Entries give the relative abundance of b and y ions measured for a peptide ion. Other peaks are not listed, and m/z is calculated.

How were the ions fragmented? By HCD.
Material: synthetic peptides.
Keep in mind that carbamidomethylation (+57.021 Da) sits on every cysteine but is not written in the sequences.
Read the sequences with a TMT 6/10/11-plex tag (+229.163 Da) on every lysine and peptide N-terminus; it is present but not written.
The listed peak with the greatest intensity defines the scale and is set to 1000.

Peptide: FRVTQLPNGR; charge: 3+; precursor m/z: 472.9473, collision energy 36
175.119/604 = y1+
222.122/170 = y4++
232.140/57 = y2+
267.173/170 = b2++
346.183/113 = y3+
377.239/57 = b1+
431.261/340 = b5++
443.236/1000 = y4+
487.803/302 = b6++
520.802/19 = y9++
536.329/76 = b7++
556.320/490 = y5+
593.351/208 = b8++
621.861/170 = b9++
684.379/132 = y6+
733.456/76 = b4+
785.426/151 = y7+
861.514/57 = b5+
884.495/94 = y8+
974.598/38 = b6+

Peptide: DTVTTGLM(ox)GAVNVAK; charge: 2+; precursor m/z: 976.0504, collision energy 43
345.197/950 = b1+
376.276/740 = y1+
446.245/1000 = b2+
447.313/700 = y2+
545.313/690 = b3+
546.381/210 = y3+
646.361/390 = b4+
660.424/420 = y4+
747.409/190 = b5+
759.493/160 = y5+
804.430/620 = b6+
830.530/70 = y6+
887.551/200 = y7+
917.514/350 = b7+

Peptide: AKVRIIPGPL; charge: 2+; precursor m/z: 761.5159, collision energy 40
132.102/70 = y1+
229.155/1000 = y2+
286.176/410 = y3+
301.207/100 = b1+
383.229/420 = y4+
496.313/30 = y5+
513.863/190 = b5++
570.405/140 = b6++
618.931/50 = b7++
647.442/110 = b8++
658.465/110 = b2+
695.969/30 = b9++
757.534/110 = b3+
765.498/50 = y7+
864.567/40 = y8+
913.635/50 = b4+
1026.719/30 = b5+
1139.803/60 = b6+
1221.824/40 = y9+
1293.877/70 = b8+

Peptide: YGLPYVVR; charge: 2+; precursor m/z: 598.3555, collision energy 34
175.119/850 = y1+
274.187/70 = y2+
373.256/40 = y3+
393.234/190 = b1+
450.255/290 = b2+
563.339/1000 = b3+
633.372/270 = y5+
660.392/40 = b4+
746.456/50 = y6+
803.477/320 = y7+
823.455/710 = b5+
922.524/360 = b6+
1021.592/180 = b7+

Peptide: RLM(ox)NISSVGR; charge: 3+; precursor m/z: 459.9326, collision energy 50
175.119/1000 = y1+
193.639/680 = b1++
232.140/330 = y2+
250.181/50 = b2++
331.209/270 = y3+
380.720/50 = b4++
386.271/160 = b1+
418.241/440 = y4+
499.355/40 = b2+
505.273/710 = y5+
618.357/110 = y6+
732.400/80 = y7+

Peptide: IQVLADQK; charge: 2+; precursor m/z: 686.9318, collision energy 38
343.254/710 = b1+
376.276/320 = y1+
471.313/880 = b2+
504.334/1000 = y2+
570.381/490 = b3+
619.361/230 = y3+
683.465/330 = b4+
690.398/330 = y4+
754.502/150 = b5+
803.482/250 = y5+
869.529/350 = b6+
902.551/120 = y6+
997.588/50 = b7+
1030.609/130 = y7+

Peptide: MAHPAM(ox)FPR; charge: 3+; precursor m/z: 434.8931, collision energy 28
175.119/100 = y1+
272.172/140 = y2+
285.157/260 = b3++
333.683/40 = b4++
361.211/200 = b1+
367.686/670 = y6++
369.202/160 = b5++
419.240/140 = y3+
432.248/990 = b2+
442.720/50 = b6++
566.276/230 = y4+
569.307/1000 = b3+
637.313/220 = y5+
734.365/170 = y6+